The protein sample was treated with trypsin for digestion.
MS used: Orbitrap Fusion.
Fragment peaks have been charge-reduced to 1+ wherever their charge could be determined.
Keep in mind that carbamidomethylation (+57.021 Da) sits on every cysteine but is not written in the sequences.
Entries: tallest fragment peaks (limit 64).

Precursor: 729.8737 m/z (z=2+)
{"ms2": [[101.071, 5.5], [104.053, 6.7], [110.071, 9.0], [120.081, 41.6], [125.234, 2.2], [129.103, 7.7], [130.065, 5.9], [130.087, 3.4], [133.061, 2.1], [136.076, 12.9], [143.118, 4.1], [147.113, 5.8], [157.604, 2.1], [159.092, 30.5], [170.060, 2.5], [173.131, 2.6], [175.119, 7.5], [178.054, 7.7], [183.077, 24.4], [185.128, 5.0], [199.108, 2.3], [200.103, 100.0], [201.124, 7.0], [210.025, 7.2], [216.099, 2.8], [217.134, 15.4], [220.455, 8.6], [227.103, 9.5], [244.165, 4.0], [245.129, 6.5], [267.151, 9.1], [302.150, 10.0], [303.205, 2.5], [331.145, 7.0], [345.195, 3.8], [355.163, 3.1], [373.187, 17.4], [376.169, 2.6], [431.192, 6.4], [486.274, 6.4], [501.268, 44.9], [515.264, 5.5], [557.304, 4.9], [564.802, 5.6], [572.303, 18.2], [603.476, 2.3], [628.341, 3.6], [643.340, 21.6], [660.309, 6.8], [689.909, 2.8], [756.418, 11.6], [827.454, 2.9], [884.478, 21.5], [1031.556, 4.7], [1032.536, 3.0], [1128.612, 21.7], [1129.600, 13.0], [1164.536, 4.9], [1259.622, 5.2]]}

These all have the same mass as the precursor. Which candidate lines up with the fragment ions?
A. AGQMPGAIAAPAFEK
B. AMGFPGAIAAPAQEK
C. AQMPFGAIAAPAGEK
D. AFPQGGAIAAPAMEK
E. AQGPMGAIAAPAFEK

AQMPFGAIAAPAGEK, choice C. Matched fragment ions of the b and y series: 1 for A, 4 for B, 13 for C, 3 for D and 3 for E.

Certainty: firm, 99%
Fragment ions:
- Imm-Q, 101.071
- Imm-M, 104.053
- Imm-F, 120.081
- y1-H2O, 129.103
- y1-NH3, 130.087
- y1, 147.113
- b2-NH3, 183.077
- int(AI), 185.128
- b2, 200.103
- int(PF-CO), 217.134
- int(PF), 245.129
- int(PFG), 302.150
- b3, 331.145
- int(PAGE), 355.163
- int(PFGA), 373.187
- int(MPF), 376.169
- int(PFGAI), 486.274
- y5, 501.268
- int(PFGAIA), 557.304
- y12 2+, 564.802
- y6, 572.303
- y7, 643.340
- y8, 756.418
- y9, 827.454
- y10, 884.478
- y11, 1031.556
- y12, 1128.612
- y13, 1259.622